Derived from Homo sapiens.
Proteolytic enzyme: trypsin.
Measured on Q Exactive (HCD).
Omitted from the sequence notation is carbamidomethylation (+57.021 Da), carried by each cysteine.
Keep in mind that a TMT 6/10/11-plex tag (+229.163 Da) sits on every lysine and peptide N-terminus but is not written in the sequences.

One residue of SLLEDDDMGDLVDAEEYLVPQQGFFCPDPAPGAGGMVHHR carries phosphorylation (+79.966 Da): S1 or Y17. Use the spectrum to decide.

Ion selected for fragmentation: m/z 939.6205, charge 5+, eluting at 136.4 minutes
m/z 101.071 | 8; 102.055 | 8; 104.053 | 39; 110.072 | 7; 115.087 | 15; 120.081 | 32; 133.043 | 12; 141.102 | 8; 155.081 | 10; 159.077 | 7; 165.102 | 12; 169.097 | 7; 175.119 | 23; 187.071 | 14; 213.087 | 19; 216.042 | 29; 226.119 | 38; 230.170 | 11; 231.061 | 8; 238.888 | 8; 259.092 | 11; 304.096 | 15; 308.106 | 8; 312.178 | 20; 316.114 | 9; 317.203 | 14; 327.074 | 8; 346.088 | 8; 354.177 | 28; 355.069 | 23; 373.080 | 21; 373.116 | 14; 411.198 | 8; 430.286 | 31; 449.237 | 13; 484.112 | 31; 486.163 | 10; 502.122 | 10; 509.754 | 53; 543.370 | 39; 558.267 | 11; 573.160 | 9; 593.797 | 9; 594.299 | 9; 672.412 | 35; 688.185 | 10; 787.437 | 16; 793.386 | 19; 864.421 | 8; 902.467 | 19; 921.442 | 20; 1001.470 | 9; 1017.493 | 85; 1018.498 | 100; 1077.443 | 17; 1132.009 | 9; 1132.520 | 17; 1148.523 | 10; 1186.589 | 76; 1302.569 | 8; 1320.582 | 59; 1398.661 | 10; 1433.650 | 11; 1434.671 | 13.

The modified site is Y17, giving SLLEDDDMGDLVDAEEY[Phospho]LVPQQGFFCPDPAPGAGGMVHHR. b3 at 543.370, b7 at 1017.493 and b10 at 1320.582: consistent with Y17, not with S1.

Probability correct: 99%
Peak assignments:
- Q immonium, 101.071
- E immonium, 102.055
- M immonium, 104.053
- H immonium, 110.072
- F immonium, 120.081
- C(cam) immonium, 133.043
- int PA-CO, 141.102
- int PG, 155.081
- int DA-CO, 159.077
- int PA, 169.097
- y1, 175.119
- int DA, 187.071
- int PD, 213.087
- Y(ph) immonium, 216.042
- int PQ, 226.119
- tag ion, 230.170
- int DD, 231.061
- int EE, 259.092
- int DMG, 304.096
- int FC, 308.106
- y2, 312.178
- int DAE, 316.114
- b1, 317.203
- int DDD, 346.088
- int PQQ, 354.177
- int EY[Phospho]-H2O, 355.069
- int EY[Phospho], 373.080
- int CPD, 373.116
- int PQQG, 411.198
- b2, 430.286
- y3, 449.237
- int EEY[Phospho]-H2O, 484.112
- int EY[Phospho]L, 486.163
- int EEY[Phospho], 502.122
- y10²⁺, 509.754
- b3, 543.370
- int PQQGF, 558.267
- int AEEY[Phospho], 573.160
- y12²⁺, 593.797
- y12²⁺ isotope, 594.299
- b4, 672.412
- b5, 787.437
- y7, 793.386
- y8, 864.421
- b6, 902.467
- y9, 921.442
- y10-NH3, 1001.470
- b7, 1017.493
- y10, 1018.498
- y21²⁺, 1132.009
- y21²⁺ isotope, 1132.520
- b8, 1148.523
- y12, 1186.589
- b10-H2O, 1302.569
- b10, 1320.582
- y14, 1398.661